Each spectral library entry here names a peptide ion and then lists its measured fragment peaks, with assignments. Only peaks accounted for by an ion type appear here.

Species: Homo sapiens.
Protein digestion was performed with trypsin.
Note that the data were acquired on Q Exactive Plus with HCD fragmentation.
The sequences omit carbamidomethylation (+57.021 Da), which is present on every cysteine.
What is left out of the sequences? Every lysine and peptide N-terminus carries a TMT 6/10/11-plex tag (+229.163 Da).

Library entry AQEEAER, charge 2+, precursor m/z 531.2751
157.108:0.06 = y1-H2O
158.093:0.26 = y1-NH3
173.092:0.04 = internal EA-CO
175.119:1.00 = y1
183.076:0.02 = internal EA-H2O
201.087:0.08 = internal EA
230.170:0.46 = tag ion
240.097:0.03 = internal QE-H2O
241.082:0.07 = internal EE-H2O
258.108:0.05 = internal QE
259.092:0.04 = internal EE
273.212:0.12 = a1
287.135:0.10 = y2-NH3
301.207:0.20 = b1
304.161:0.09 = y2
358.172:0.05 = y3-NH3
375.198:0.32 = y3
401.271:0.03 = a2
429.266:0.21 = b2
486.230:0.04 = y4-H2O
504.241:0.18 = y4
558.308:0.40 = b3
633.284:0.05 = y5
659.356:0.21 = a4
670.323:0.03 = b4-NH3
687.351:0.68 = b4
730.393:0.12 = a5
740.375:0.04 = b5-H2O
741.362:0.03 = b5-NH3
744.315:0.06 = y6-NH3
758.388:0.40 = b5
761.340:0.13 = y6
859.436:0.12 = a6
887.430:0.18 = b6
Confidence: 99%

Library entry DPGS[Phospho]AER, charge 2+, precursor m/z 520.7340
157.108:0.01 = y1-H2O
158.092:0.08 = y1-NH3
175.119:0.40 = y1
230.170:0.12 = tag ion
287.134:0.02 = y2-NH3
304.161:0.01 = y2
345.196:0.51 = b1
375.197:0.04 = y3
444.219:0.03 = y4-H3PO4
471.744:1.00 = precursor-H3PO4++
499.270:0.05 = b3
501.240:0.02 = y5-H3PO4
598.293:0.95 = y6-H3PO4
639.328:0.09 = b5-H3PO4
768.371:0.13 = b6-H3PO4
Confidence: 99%

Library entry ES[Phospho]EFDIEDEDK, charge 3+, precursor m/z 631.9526
120.081:0.34 = imm F
215.138:0.03 = internal IE-CO
217.081:0.08 = internal ED-CO
227.065:0.12 = internal ED-H2O
230.169:0.57 = tag ion
243.133:0.04 = internal IE
245.076:0.12 = internal ED
263.102:0.07 = internal FD
331.217:0.04 = a1
359.211:0.08 = b1
359.248:0.03 = y1-NH3
376.274:0.73 = y1
428.233:0.14 = b2-H3PO4
473.291:0.03 = y2-H2O
491.301:0.48 = y2
557.275:0.31 = b3-H3PO4
602.333:0.09 = y3-H2O
620.343:0.21 = y3
655.250:0.07 = b3
704.342:0.09 = b4-H3PO4
735.370:0.40 = y4
774.326:0.04 = a4
802.320:0.06 = b4
819.369:1.00 = b5-H3PO4
846.401:0.11 = y5-H2O
864.411:0.15 = y5
899.334:0.03 = b5-H2O
917.346:0.50 = b5
932.451:0.09 = b6-H3PO4
1030.430:0.06 = b6
1176.522:0.04 = b8-H3PO4
Confidence: 99%

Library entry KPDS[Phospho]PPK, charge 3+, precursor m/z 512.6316
185.091:0.05 = internal PD-CO
213.086:0.04 = internal PD
230.169:1.00 = tag ion
285.693:0.03 = y3++
294.216:0.31 = b1++
376.274:0.69 = y1
400.256:0.85 = b3++
434.766:0.87 = b4-H3PO4++
473.327:0.64 = y2
474.749:0.04 = b4-H2O++
479.971:0.31 = precursor-H3PO4+++
483.293:0.05 = b5-H3PO4++
552.368:0.04 = y3-H2O
559.432:0.06 = a1
570.378:0.46 = y3
587.425:0.17 = b1
639.400:0.21 = y4-H3PO4
754.426:0.03 = y5-H3PO4
799.507:0.04 = b3
851.480:0.09 = y6-H3PO4
868.529:0.03 = b4-H3PO4
Confidence: 99%